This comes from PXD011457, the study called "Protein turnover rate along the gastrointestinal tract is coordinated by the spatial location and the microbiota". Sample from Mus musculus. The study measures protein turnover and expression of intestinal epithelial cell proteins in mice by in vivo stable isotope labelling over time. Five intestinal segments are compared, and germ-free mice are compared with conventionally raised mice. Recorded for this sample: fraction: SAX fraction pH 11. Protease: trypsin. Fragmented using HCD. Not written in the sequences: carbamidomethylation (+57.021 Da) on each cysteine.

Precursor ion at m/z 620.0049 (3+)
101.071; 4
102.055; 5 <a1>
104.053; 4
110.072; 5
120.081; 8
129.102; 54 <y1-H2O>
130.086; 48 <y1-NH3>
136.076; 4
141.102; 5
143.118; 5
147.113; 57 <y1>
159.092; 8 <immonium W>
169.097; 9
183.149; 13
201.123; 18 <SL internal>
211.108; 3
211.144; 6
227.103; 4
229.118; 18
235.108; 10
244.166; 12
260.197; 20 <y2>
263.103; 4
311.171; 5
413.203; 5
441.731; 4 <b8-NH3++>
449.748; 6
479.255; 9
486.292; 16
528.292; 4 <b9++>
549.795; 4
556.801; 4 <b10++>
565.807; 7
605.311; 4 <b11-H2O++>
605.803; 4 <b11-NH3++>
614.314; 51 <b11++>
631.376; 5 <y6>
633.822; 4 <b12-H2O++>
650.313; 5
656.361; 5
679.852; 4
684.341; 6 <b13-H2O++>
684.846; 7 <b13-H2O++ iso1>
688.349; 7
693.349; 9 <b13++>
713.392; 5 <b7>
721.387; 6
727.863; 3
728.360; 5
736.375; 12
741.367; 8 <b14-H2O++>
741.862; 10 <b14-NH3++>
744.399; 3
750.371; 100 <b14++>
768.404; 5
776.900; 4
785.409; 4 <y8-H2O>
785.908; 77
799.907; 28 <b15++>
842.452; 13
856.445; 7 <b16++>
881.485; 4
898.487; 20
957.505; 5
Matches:
1. EGGIRSLWRGN[Deamidated]GTNVIK | very strong, 99%
Elemental formula: C80H132N26O25
Theoretical neutral mass: 1856.9857 Da
Precursor error: +3.9 ppm
Explained intensity: 58%
Backbone bonds with an ion: 8 of 16
Protein: Mitochondrial adenyl nucleotide antiporter SLC25A24 (Slc25a24, Q8BMD8)
Position in protein: 242-258
Species: Mus musculus
Neutral mass: 1856.993 Da
Order not shown by the fragments: E1-L7, W8-R9, G12-T13